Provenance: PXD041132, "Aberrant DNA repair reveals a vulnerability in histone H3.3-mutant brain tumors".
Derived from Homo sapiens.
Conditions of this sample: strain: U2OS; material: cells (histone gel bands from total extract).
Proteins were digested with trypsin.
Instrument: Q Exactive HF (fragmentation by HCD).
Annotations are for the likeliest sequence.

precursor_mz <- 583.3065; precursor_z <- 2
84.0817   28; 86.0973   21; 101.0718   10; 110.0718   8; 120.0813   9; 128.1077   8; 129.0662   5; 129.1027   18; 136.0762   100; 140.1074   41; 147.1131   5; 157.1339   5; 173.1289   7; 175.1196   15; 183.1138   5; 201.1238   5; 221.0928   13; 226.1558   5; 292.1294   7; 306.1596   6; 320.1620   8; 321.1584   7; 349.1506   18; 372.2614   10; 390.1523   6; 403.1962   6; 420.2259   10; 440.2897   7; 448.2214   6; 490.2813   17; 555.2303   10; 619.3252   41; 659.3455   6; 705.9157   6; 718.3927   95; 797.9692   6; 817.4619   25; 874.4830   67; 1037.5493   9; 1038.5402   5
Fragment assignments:
- 175.1196: y1+
- 306.1596: y2+
- 490.2813: y3+
- 619.3252: y4+
- 718.3927: y5+
- 817.4619: y6+
- 874.4830: y7+
- 1037.5493: y8+
- 129.0662: b2+
- 292.1294: b3+
- 349.1506: b4+
- 448.2214: b5+
- 101.0718: a2+
- 321.1584: a4+
- 420.2259: a5+
- 221.0928: internal YG
- 320.1620: internal YGV
- 136.0762: imm(Y)
Likeliest peptide: GAYGVVEK(prop)MR
Confidence: highly likely
Monoisotopic mass: 1164.5961 Da
Precursor error: +2.0 ppm
Protein match: Dual specificity mitogen-activated protein kinase kinase 6 (MAP2K6, P52564)
Organism: Homo sapiens
Stretches of unproven order: G1-A2